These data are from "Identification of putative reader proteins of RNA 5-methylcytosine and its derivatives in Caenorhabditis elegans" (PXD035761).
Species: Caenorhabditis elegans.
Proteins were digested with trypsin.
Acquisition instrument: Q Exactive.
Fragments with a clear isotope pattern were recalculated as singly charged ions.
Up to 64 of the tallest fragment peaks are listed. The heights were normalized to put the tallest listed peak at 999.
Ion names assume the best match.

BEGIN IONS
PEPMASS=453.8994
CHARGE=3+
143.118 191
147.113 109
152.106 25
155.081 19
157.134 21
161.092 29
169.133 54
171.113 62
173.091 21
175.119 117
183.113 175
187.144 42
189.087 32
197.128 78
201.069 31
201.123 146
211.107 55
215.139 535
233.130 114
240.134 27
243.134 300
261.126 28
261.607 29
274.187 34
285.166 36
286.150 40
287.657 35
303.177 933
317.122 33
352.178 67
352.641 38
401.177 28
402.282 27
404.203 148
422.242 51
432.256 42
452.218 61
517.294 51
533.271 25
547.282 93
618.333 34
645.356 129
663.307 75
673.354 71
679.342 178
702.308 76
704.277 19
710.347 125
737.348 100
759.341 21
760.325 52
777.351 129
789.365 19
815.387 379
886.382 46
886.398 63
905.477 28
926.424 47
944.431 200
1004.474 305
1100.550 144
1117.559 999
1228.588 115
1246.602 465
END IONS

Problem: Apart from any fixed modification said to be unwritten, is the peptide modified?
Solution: No reportable modification.

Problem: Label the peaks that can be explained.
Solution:
- 175.119: y_1 +R
- 303.177: y_2 +Q
- 287.657: y_4^2 +RD
- 352.178: y_5^2 +E
- 452.218: y_7^2 +AE
- 1004.474: y_8 +T
- 1117.559: y_9 +L
- 1246.602: y_10 +E
- 243.134: b_2 +LE
- 285.166: y_2-H2O
- 286.150: y_2-NH3
- 401.177: y_3-NH3
- 886.398: y_7-NH3
- 1228.588: y_10-H2O
- 215.139: a_2
- 155.081: int(TA-H2O)
- 173.091: int(TA)

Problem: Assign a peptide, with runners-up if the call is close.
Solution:
1. LELTAEERDQR	0.99

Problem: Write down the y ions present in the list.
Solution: y1, y2, y4, y5, y7, y8, y9 and y10.